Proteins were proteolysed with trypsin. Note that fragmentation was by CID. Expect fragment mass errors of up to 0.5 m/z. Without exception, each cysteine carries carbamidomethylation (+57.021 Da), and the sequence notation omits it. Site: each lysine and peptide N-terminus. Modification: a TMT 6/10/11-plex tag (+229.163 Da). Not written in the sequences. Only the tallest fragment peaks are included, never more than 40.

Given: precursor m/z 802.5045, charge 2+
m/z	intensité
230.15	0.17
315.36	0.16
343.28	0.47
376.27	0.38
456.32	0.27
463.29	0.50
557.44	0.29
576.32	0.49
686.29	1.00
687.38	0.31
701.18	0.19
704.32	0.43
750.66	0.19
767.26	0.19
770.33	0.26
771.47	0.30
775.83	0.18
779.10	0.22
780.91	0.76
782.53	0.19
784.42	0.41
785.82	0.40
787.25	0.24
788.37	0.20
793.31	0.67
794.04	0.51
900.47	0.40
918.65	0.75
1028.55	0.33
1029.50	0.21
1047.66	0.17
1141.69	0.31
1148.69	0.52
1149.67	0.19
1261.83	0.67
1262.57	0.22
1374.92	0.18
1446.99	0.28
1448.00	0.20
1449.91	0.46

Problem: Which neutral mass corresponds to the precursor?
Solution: Neutral mass: 1602.994 Da; formula: (m/z − 1.00728) × 2.

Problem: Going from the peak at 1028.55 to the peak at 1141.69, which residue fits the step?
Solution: The separation is 113.14, consistent with leucine or isoleucine (L/I) at residue mass 113.08.

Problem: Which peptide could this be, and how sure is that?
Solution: ILTELTQLSK
Confidence: 99%

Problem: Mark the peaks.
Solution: 376.27 is y1; 463.29 is y2; 576.32 is y3; 704.32 is y4; 918.65 is y6; 1047.66 is y7; 1148.69 is y8; 1261.83 is y9; 343.28 is b1; 456.32 is b2; 557.44 is b3; 686.29 is b4; 900.47 is b6; 1028.55 is b7; 1141.69 is b8; 315.36 is a1; 771.47 is a5; 793.31 is precursor-H2O²⁺; 687.38 is b4 iso1; 1029.50 is b7 iso1; 1149.67 is y8 iso1

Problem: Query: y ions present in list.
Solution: y1, y2, y3, y4, y6, y7, y8 and y9.

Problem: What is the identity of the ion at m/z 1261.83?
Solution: The ion y9 accounts for m/z 1261.83: the last 9 residues (LTELTQLSK), charge 1+.

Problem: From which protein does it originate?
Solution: Acetyl-CoA carboxylase 1 (ACACA, Q13085), residues 1062 to 1071.

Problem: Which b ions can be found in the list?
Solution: b1, b2, b3, b4, b6, b7 and b8.